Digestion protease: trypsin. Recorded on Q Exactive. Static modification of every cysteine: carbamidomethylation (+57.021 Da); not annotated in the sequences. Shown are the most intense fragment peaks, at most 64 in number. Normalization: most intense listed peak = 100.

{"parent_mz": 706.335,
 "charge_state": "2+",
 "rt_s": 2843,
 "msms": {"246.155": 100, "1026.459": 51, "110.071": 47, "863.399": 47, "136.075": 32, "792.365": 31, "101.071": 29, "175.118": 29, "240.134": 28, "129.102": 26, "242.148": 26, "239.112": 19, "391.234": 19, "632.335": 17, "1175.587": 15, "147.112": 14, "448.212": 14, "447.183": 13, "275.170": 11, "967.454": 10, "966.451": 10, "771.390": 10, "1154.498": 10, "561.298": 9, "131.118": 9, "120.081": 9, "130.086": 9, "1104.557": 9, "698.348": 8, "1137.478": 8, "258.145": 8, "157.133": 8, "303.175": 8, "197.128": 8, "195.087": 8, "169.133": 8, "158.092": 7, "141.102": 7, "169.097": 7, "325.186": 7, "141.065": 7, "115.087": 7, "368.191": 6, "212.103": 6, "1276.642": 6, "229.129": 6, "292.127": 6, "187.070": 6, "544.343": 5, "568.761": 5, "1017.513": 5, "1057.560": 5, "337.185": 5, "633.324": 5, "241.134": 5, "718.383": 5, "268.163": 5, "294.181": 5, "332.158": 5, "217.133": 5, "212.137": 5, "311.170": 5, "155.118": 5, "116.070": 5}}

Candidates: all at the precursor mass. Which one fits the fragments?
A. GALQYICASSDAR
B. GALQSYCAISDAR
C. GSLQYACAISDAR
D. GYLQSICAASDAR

C, peptide GSLQYACAISDAR.

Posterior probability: 0.99
Fragment matches:
101.071 → immonium Q
136.075 → immonium Y
158.092 → y1-NH3
175.118 → y1
187.070 → int DA
229.129 → y2-NH3
240.134 → b3-H2O
242.148 → int LQ
246.155 → y2
258.145 → b3
292.127 → int QY
368.191 → b4-H2O
448.212 → y4
561.298 → y5
568.761 → y10-H2O^2
632.335 → y6
792.365 → y7
863.399 → y8
1026.459 → y9